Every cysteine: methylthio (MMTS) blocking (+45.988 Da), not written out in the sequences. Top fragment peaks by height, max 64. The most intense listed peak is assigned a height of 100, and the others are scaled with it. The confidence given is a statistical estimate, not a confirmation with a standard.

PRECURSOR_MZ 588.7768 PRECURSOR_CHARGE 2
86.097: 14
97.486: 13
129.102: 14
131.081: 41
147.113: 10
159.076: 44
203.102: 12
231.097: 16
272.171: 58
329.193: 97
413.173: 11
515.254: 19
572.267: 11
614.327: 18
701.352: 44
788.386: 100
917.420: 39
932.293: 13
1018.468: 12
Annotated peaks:
272.17 → y2 +PR
515.25 → y4 +NE
614.33 → y5 +V
701.35 → y6 +S
788.39 → y7 +S
917.42 → y8 +E
1018.47 → y9 +T
159.08 → b2 +SA
131.08 → a2
203.10 → int TE-CO
231.10 → int TE
Proposed peptide: SATESSVNEPR (0.99)
Modified residues: none | Chemical formula: C46H77N15O21 | Error: -2.4 ppm | Matched intensity: 69% | Bonds covered: 7 of 10 | Protein: Probable serine/threonine-protein kinase HSL1 (HSL1, P34244) | Protein positions: 476-486 | Organism: Saccharomyces cerevisiae | Residues the ladder does not order: S1-A2, N8-E9, P10-R11

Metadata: The sample material stems from Saccharomyces cerevisiae. Experimental condition: material: whole cell lysate, affinity pulldown eluate; medium: YPD; time: mid-exponential phase. Digestion: trypsin. The data come from Q Exactive.